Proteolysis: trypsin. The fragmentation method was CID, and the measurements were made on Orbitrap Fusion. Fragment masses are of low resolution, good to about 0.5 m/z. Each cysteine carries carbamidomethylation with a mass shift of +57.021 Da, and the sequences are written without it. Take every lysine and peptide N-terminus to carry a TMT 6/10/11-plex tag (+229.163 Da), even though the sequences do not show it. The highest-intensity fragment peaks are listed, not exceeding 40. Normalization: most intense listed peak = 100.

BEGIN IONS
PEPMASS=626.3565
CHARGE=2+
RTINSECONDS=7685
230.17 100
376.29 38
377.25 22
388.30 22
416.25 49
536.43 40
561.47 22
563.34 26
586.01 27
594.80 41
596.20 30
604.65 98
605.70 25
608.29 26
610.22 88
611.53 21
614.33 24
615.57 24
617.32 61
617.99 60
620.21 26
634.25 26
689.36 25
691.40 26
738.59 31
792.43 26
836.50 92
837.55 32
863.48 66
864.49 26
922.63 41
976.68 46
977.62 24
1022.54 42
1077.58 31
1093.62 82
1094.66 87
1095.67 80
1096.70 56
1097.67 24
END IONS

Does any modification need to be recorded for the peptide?
No, there is none to report.

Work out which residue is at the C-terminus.
R = arginine.

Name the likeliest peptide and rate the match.
WFQTALTR
Estimated probability: 99%

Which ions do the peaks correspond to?
388.30 a1; 416.25 b1; 561.47 y5; 563.34 b2; 617.32 precursor-H2O(2+); 689.36 y6; 691.40 b3; 792.43 b4; 836.50 y7; 837.55 y7 isotope; 863.48 b5; 864.49 b5 isotope; 976.68 b6; 977.62 b6 isotope; 1077.58 b7

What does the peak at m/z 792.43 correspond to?
m/z: 792.43 | Ion: b4 | Description: the first 4 residues (WFQT), charge 1+

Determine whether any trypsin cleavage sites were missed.
No missed cleavages.

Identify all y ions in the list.
y5, y6 and y7.

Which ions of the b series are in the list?
b1, b2, b3, b4, b5, b6 and b7.